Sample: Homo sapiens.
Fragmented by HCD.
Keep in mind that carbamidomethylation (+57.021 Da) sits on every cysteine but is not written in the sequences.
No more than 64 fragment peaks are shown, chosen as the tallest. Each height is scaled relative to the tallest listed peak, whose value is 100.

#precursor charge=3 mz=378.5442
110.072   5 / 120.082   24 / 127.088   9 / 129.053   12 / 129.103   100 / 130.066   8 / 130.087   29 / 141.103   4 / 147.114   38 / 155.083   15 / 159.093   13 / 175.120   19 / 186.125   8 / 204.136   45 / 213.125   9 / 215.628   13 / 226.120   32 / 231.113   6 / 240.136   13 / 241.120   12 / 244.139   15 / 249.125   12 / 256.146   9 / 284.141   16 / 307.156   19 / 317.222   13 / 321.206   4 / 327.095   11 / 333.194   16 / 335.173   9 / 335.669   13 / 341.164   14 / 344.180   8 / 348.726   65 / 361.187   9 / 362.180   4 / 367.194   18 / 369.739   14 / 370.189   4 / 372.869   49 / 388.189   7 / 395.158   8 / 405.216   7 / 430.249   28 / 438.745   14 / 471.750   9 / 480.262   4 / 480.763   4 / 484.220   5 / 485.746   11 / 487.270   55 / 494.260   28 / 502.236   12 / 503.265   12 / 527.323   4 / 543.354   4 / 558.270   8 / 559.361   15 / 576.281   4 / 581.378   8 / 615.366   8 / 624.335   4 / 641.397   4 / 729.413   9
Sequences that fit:
1) KEFNKGPWK	0.99
PTMs: none | Chemical formula: C54H80N14O13 | Theoretical neutral mass: 1132.6029 Da | Source protein: DNA damage-binding protein 1 (DDB1, Q16531) | Residues: 200-208
Assigned peaks: 129.103: y1-H2O, 487.270: y4, 372.869: prec-NH3^3, 147.114: y1, 130.087: y1-NH3, 494.260: b8^2, 430.249: y3, 120.082: immonium F, 333.194: y2, 284.141: internal PW, 244.139: y4^2, 155.083: internal GP, 438.745: y7^2, 341.164: internal GPW, 159.093: immonium W, 215.628: y3^2, 240.136: b2-H2O, 503.265: y8^2, 502.236: b4-NH3, 241.120: b2-NH3, 485.746: b8-NH3^2, 127.088: internal GP-CO, 256.146: internal PW-CO, 729.413: y6, 186.125: internal KG, 615.366: y5, 344.180: b6-NH3^2, 388.189: b3-NH3, 405.216: b3